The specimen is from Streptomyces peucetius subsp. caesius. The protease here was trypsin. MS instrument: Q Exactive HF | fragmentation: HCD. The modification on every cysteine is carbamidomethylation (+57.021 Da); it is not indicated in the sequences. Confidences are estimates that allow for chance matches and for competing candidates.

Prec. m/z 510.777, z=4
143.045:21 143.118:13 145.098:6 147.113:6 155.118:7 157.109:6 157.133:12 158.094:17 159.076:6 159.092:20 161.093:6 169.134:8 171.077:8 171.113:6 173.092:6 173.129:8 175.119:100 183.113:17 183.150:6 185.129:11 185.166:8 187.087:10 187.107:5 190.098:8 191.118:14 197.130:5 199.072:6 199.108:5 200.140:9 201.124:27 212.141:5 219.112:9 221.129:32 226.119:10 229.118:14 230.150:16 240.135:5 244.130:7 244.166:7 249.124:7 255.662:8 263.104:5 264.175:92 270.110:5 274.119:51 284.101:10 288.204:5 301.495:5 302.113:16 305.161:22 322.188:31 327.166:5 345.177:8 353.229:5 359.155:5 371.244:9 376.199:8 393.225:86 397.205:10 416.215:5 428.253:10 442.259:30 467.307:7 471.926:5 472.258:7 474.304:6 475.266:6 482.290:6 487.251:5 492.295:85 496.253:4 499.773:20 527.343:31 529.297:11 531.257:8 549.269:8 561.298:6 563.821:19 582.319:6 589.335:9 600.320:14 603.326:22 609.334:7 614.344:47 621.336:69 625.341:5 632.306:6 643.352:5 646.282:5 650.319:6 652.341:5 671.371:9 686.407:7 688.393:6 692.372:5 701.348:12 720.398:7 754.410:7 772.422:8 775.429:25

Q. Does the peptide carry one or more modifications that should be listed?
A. No modification to report.

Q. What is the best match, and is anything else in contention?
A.
1. LAKDTAATKFDGTVEVAFR, 0.99

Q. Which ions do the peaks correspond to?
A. 157.109: y1-H2O; 157.133: a2; 158.094: y1-NH3; 175.119: y1; 185.129: b2; 226.119: TAA-H2O internal; 244.130: TAA internal; 305.161: y2-NH3; 322.188: y2; 327.166: KDT-H2O internal; 345.177: KDT internal; 359.155: DTAA internal; 376.199: y3-NH3; 393.225: y3; 416.215: AKDT internal; 428.253: b4; 475.266: y4-NH3; 492.295: y4; 529.297: b5; 582.319: b6-H2O; 603.326: y5-H2O; 621.336: y5; 671.371: b7; 720.398: y6; 754.410: b8-H2O; 772.422: b8

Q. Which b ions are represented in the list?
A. b2, b4, b5, b7 and b8.

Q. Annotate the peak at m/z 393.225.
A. Ion: y3. m/z: 393.225. Corresponds to the last 3 residues (AFR), charge 1+.

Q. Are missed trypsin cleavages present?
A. After K3 and K9; 2 in total.